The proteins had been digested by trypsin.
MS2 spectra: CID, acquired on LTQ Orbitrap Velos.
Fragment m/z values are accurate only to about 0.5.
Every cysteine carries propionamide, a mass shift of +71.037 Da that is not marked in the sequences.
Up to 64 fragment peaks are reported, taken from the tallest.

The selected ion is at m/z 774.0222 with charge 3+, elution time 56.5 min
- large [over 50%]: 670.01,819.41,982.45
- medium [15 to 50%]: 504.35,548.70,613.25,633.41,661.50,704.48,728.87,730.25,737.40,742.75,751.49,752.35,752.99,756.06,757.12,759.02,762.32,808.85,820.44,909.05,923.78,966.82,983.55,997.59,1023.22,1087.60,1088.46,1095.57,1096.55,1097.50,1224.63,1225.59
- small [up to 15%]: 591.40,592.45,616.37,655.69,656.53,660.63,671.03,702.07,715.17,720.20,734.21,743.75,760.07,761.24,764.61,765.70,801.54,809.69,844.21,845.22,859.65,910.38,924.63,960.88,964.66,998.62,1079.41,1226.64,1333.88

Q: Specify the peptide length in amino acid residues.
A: 19 residues.

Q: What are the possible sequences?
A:
1) GEKEEFNYVEIYDAEDIEK (99%)

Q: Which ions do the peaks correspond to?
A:
504.35 y(4)
548.70 b(9) 2+ or y(9) 2+
613.25 b(10) 2+ or y(10) 2+
616.37 y(5)-NH3
633.41 y(5)
670.01 b(11) 2+
704.48 y(6)
751.49 b(12) 2+
808.85 b(13) 2+
819.41 y(7)
820.44 y(7) iso1
909.05 b(15) 2+
982.45 y(8)
983.55 y(8) iso1
997.59 b(8)
998.62 b(8) iso1
1023.22 b(17) 2+
1087.60 b(18) 2+
1095.57 y(9)
1224.63 y(10)
1225.59 b(10)
1226.64 b(10) iso1

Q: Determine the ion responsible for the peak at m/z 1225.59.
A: m/z 1225.59 is identified as b(10), representing the first 10 residues (GEKEEFNYVE), charge 1+.

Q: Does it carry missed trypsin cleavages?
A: 1; cleavage was missed after K3.